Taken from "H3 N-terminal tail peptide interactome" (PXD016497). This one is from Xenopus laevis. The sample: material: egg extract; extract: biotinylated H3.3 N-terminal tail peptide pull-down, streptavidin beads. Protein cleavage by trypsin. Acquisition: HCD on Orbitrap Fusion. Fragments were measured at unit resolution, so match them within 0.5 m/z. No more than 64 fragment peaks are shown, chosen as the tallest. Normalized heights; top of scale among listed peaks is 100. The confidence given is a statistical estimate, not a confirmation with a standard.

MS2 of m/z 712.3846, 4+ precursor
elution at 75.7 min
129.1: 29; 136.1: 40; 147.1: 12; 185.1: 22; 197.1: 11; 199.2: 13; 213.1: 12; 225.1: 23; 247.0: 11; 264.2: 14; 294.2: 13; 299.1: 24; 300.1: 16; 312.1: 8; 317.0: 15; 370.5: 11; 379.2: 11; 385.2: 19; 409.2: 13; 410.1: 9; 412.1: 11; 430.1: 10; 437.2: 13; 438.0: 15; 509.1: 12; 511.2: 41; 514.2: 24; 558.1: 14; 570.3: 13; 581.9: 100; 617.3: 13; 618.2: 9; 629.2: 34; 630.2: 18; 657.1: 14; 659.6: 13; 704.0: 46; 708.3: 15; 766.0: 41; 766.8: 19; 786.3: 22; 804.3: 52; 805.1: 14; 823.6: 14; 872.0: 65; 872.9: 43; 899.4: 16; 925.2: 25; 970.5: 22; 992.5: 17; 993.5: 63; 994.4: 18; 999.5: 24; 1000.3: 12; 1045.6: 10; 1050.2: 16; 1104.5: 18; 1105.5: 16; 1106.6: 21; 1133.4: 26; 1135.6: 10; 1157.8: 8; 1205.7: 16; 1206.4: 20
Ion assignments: {"y3 +LPR": 385.2, "y4 +E": 514.2, "y5 +D": 629.2, "y6^2 +K": 379.2, "y8 +LE": 999.5, "y12^2": 766.0, "y12^3": 511.2, "y13^2 +D": 823.6, "y14^2 +P": 872.0, "y14^3": 581.9, "y16^2 +QD": 993.5, "y17^2 +L": 1050.2, "y18^2 +L": 1106.6, "y20^2 +PT": 1205.7, "y20^3": 804.3, "b2 +IV": 213.1, "b4 +SH": 437.2, "b10": 1104.5, "b13^2 +PDV": 708.3, "b14^2 +R": 786.3, "b18^2": 1045.6, "b6-H2O": 617.3, "a2": 185.1, "a4": 409.2, "y5 13C": 630.2, "y8 13C": 1000.3, "b10 13C": 1105.5}
Best match: IVSHPTLLQDPDVREFLEKDELPR
Certainty: toss-up, 50%
Close rivals: IVSHPTLIQDPDVREFLEKDELPR, toss-up, 50%
I/L variants: identical fragment masses.